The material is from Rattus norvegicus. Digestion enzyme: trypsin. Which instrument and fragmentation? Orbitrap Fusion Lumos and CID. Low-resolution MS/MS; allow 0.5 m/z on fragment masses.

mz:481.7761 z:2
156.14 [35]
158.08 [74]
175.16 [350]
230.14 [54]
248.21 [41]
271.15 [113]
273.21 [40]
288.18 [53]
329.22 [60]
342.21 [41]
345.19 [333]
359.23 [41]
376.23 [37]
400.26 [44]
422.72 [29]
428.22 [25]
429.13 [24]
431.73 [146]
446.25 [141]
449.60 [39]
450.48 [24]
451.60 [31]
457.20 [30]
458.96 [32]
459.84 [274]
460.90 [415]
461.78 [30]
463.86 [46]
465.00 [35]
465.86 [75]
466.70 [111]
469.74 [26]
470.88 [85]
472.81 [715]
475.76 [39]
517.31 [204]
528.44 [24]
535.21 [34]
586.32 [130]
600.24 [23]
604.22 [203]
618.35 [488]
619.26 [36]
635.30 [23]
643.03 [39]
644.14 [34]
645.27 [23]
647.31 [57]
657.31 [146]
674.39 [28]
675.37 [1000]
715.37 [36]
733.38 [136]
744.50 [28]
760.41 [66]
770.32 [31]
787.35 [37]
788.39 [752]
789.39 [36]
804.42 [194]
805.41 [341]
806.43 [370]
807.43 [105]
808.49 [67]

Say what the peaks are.
175.16,y1 +R
288.18,y2 +L
359.23,y3 +A
618.35,y6 +TAS
345.19,b1 +[TMT6plex]-D
604.22,b4 +TAS
675.37,b5 +A
788.39,b6 +L
158.08,y1-NH3
271.15,y2-NH3
342.21,y3-NH3
586.32,b4-H2O
657.31,b5-H2O
770.32,b6-H2O
647.31,a5
760.41,a6
446.25,b2 or y4
517.31,b3 or y5
472.81,precursor-H2O^2
619.26,y6 iso1
789.39,b6 iso1

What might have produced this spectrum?
[TMT6plex]-DTASALR - 99%